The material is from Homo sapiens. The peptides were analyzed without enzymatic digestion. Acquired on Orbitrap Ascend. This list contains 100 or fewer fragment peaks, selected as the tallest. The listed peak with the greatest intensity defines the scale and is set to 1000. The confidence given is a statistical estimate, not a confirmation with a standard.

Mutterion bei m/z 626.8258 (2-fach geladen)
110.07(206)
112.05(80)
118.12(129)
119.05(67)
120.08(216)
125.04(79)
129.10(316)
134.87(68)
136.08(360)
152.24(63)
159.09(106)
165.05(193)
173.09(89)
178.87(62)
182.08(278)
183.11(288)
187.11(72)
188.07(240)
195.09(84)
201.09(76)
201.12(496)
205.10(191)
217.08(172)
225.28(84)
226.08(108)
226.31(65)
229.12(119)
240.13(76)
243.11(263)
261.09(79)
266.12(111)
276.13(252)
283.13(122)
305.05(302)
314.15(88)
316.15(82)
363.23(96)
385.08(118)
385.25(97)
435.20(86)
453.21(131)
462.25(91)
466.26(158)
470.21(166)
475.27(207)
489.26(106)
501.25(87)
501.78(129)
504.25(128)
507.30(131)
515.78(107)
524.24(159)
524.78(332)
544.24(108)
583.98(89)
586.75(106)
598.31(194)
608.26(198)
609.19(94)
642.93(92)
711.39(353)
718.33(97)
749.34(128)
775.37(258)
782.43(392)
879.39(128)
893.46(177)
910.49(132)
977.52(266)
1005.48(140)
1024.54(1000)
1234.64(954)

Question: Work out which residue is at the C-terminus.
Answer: W = tryptophan.

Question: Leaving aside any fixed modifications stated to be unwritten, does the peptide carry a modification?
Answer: No.

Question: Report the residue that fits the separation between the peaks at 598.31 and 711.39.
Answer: The step is 113.08; leucine or isoleucine (L/I) has residue mass 113.08 and matches it.

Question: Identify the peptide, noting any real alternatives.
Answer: EVNQALKGHAW (near certain, 99%)

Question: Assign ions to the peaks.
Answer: [(110.07, "Imm-H"), (159.09, "Imm-W"), (201.12, "a2"), (205.10, "y1"), (229.12, "b2"), (266.12, "internal GHA"), (276.13, "y2"), (314.15, "internal NQA"), (453.21, "b4-H2O"), (470.21, "y4"), (489.26, "b9++"), (515.78, "b10-H2O++"), (524.24, "b5-H2O"), (524.78, "b10++"), (598.31, "y5"), (711.39, "y6"), (782.43, "y7"), (893.46, "y8-NH3"), (910.49, "y8"), (977.52, "b9"), (1024.54, "y9")]